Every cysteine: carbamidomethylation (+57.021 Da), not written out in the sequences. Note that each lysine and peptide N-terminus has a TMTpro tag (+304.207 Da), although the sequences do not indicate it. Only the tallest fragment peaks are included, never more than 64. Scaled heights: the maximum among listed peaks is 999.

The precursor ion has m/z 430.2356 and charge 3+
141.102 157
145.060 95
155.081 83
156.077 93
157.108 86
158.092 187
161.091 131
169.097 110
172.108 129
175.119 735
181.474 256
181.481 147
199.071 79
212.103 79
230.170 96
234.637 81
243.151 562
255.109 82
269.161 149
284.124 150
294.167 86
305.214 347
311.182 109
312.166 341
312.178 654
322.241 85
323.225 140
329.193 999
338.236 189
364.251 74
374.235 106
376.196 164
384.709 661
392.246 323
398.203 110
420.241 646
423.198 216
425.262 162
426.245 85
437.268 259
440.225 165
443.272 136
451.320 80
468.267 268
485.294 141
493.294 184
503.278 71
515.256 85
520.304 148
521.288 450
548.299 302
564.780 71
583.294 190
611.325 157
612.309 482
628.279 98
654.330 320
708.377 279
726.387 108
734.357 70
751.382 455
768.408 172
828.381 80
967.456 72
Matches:
- SEPADRPGR (0.99)
Modified residues: only the fixed ones
Bond coverage: 5 of 8
Ion assignments:
141.102 157 int PA-CO
145.060 95 ?
155.081 83 int PG
156.077 93 ?
157.108 86 y1-H2O
158.092 187 y1-NH3
161.091 131 ?
169.097 110 int PA
172.108 129 ?
175.119 735 y1
181.474 256 ?
181.481 147 ?
199.071 79 ?
212.103 79 ?
230.170 96 ?
234.637 81 y4-NH3^2+
243.151 562 y4^2+
255.109 82 ?
269.161 149 ?
284.124 150 int PAD
294.167 86 ?
305.214 347 tag ion
311.182 109 y3-H2O
312.166 341 y3-NH3
312.178 654 ?
322.241 85 ?
323.225 140 ?
329.193 999 y3
338.236 189 ?
364.251 74 a1
374.235 106 ?
376.196 164 y7-NH3^2+
384.709 661 y7^2+
392.246 323 b1
398.203 110 ?
420.241 646 ?
423.198 216 ?
425.262 162 ?
426.245 85 ?
437.268 259 ?
440.225 165 y8-H2O^2+
443.272 136 ?
451.320 80 ?
468.267 268 y4-NH3
485.294 141 y4
493.294 184 a2
503.278 71 b2-H2O
515.256 85 ?
520.304 148 ?
521.288 450 b2
548.299 302 ?
564.780 71 ?
583.294 190 y5-NH3
611.325 157 ?
612.309 482 ?
628.279 98 ?
654.330 320 y6-NH3
708.377 279 ?
726.387 108 ?
734.357 70 ?
751.382 455 y7-NH3
768.408 172 y7
828.381 80 ?
967.456 72 ?

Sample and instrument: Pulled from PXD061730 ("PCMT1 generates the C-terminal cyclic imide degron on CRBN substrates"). Species in the dataset: Homo sapiens and Mus musculus. The sample: run type: fraction series; material: hippocampus; tmt channels: wild type and Crbn knockout mice (4 each); fraction: 4. Enzyme used for proteolysis: trypsin. Acquisition: HCD on Orbitrap Eclipse.